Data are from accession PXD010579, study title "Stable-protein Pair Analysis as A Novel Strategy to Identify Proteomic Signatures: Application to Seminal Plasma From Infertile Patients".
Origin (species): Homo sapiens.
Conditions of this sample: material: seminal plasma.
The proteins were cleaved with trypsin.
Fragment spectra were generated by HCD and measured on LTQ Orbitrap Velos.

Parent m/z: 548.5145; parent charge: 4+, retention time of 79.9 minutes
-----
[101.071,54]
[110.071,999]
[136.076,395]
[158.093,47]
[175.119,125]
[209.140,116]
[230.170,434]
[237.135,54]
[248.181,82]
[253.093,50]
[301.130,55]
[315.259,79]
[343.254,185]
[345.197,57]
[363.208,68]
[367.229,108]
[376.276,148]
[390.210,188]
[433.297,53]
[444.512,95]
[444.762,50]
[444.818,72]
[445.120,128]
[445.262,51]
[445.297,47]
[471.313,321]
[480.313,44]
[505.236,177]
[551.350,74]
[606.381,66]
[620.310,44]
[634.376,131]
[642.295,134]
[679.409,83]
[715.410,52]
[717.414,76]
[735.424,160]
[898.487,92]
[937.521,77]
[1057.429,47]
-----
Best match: (tmt)-IQYTYHVDANDHDQSR
ID confidence: confident
Mods: a TMT 6/10/11-plex tag on the N-terminus
Theoretical neutral mass: 2190.0293 Da
Error: -0.2 ppm
Explained intensity: 75%
Bond coverage: 10 of 15
From protein: Semenogelin-1 (SEMG1, P04279)
Protein's organism: Homo sapiens
Observed mass: 2190.029 Da
Peak annotations: H immonium 110.071; intact tag 230.170; Y immonium 136.076; b2 471.313; y3 390.210; b1 343.254; y4 505.236; b4 735.424; y5 642.295; b3 634.376; y1 175.119; int(HV-CO) 209.140; b5 898.487; a1 315.259; b4-H2O 717.414; a3 606.381; int(YH) 301.130; Q immonium 101.071; int(HV) 237.135; int(DH) 253.093; y9 1057.429; y1-NH3 158.093